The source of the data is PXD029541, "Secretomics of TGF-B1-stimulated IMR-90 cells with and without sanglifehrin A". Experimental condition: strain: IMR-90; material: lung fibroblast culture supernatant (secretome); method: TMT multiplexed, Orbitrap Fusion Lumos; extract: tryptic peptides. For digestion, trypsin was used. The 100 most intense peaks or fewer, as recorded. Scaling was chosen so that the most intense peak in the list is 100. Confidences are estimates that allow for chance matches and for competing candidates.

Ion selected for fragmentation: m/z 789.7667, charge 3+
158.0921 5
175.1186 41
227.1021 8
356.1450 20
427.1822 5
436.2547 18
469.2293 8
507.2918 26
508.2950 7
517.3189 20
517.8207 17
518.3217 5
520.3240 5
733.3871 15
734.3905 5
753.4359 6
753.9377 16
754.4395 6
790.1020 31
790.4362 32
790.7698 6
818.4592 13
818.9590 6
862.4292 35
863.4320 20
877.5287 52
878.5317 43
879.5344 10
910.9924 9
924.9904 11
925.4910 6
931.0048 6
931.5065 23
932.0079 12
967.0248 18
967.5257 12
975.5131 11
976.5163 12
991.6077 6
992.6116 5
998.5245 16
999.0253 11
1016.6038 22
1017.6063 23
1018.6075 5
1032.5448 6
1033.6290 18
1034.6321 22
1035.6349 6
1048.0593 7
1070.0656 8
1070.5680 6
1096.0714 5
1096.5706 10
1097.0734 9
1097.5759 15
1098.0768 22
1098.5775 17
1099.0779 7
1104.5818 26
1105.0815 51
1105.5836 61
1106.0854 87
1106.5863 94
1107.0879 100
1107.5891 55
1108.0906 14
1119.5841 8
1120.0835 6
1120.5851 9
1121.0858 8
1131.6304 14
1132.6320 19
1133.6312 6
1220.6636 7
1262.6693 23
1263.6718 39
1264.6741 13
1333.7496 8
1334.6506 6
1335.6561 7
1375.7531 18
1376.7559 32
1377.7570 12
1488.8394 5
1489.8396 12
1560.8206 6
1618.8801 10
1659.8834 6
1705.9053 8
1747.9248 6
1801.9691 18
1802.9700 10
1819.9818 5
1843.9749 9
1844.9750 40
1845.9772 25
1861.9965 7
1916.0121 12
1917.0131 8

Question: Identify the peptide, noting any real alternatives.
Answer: [+304.2071]-MAPEEIIMDRPFLFVVR
Chance of being right: 99%

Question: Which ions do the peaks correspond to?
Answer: 175.1186: y(1) | 520.3240: y(4) | 877.5287: y(7) | 1033.6290: y(8) | 517.3189: y(8)++ | 753.4359: y(12)++ | 931.0048: y(15)++ | 436.2547: b(1) | 507.2918: b(2) | 733.3871: b(4) | 862.4292: b(5) | 975.5131: b(6) | 158.0921: y(1)-NH3 | 1016.6038: y(8)-NH3 | 1131.6304: y(9)-NH3 | 1262.6693: y(10)-NH3 | 1375.7531: y(11)-NH3 | 1488.8394: y(12)-NH3 | 1843.9749: y(15)-NH3 | 356.1450: internal PEE | 427.1822: internal APEE | 469.2293: internal PEEI | 508.2950: b(2) iso1 | 517.8207: y(8)++ iso1 | 518.3217: y(8)++ iso2 | 734.3905: b(4) iso1 | 863.4320: b(5) iso1 | 878.5317: y(7) iso1 | 879.5344: y(7) iso2 | 976.5163: b(6) iso1 | 1017.6063: y(8)-NH3 iso1 | 1018.6075: y(8)-NH3 iso2 | 1034.6321: y(8) iso1 | 1035.6349: y(8) iso2 | 1132.6320: y(9)-NH3 iso1 | 1133.6312: y(9)-NH3 iso2

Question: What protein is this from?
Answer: Plasminogen activator inhibitor 1 (SERPINE1, P05121), residues 370 to 386.

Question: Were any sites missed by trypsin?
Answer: Missed cleavages: none.